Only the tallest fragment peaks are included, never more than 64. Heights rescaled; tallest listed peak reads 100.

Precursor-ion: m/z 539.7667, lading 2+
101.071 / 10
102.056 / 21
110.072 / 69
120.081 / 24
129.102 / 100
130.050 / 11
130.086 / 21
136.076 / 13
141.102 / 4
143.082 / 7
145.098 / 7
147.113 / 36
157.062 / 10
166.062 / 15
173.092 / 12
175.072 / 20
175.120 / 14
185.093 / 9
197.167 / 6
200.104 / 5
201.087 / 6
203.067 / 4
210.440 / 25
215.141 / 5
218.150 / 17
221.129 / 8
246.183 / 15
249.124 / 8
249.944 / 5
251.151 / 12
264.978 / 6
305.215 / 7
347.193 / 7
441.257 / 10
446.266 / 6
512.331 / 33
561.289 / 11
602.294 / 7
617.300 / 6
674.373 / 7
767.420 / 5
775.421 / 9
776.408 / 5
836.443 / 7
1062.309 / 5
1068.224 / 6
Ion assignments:
- 147.113: y1+ +K
- 218.150: y2+ +A
- 347.193: y3+ +E
- 446.266: y4+ +V
- 561.289: y5+ +D
- 674.373: y6+ +I
- 775.421: y7+ +T
- 203.067: b2+ +DS
- 129.102: y1-H2O+
- 130.086: y1-NH3+
- 175.072: a2+
- 102.056: E immonium
Rank 1: DSTTIDVEAK
Est. probability: 0.99
Lower-ranked matches: none
Elemental formula: C44H75N11O20 | Matched intensity: 39% | Backbone bonds with an ion: 8 of 9 | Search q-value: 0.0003 | Protein match: Sec-independent protein translocase protein TatA (tatA, Q0K698) | Residues: 62-71 | Organism: Cupriavidus necator | Order not fixed by the main ion series: D1-S2

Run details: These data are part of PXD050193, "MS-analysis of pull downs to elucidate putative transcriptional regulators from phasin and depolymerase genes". Organism of origin: Cupriavidus necator H16. Sample details: strain: Re2058/pCB113 (derived from H16); material: promoter pull-down eluate from crude protein extract; medium: mineral salts medium with canola oil and urea; treatment: promoter DNA pull-down. Digestion enzyme: trypsin. Which instrument? Q Exactive HF. Fragment peaks have been charge-reduced to 1+ wherever their charge could be determined.